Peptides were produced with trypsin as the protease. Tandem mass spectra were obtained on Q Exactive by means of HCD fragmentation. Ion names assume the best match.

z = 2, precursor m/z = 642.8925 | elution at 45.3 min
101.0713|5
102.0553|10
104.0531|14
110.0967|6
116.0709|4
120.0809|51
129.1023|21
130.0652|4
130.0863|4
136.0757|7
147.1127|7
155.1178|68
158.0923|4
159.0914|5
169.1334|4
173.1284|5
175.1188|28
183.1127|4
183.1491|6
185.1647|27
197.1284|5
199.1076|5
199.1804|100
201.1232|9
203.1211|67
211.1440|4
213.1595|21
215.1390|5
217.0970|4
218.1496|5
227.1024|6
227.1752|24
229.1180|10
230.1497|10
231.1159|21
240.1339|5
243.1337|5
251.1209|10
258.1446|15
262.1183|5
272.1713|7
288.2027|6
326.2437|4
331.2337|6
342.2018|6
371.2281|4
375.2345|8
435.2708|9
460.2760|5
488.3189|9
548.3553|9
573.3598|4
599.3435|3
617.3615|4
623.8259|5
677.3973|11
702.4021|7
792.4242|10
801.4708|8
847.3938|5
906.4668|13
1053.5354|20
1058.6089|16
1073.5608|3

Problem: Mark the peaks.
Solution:
147.1127  y1
218.1496  y2
331.2337  y3
460.2760  y4
573.3598  y5
702.4021  y6
801.4708  y7
1058.6089  y10
227.1752  b2
371.2281  b4
129.1023  y1-H2O
130.0863  y1-NH3
201.1232  y2-NH3
199.1804  a2
240.1339  internal-ISG-H2O
258.1446  internal-ISG
342.2018  internal-LVE
102.0553  imm E

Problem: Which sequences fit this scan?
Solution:
1. LISGLVEIELAK: 99%
Probably mixed in: VMFNDELFIR [z=2] - y1 175.1188, b2 231.1159, y2 288.2027, y3 435.2708, y4 548.3553, y5 677.3973, y6 792.4242, y7 906.4668, y8 1053.5354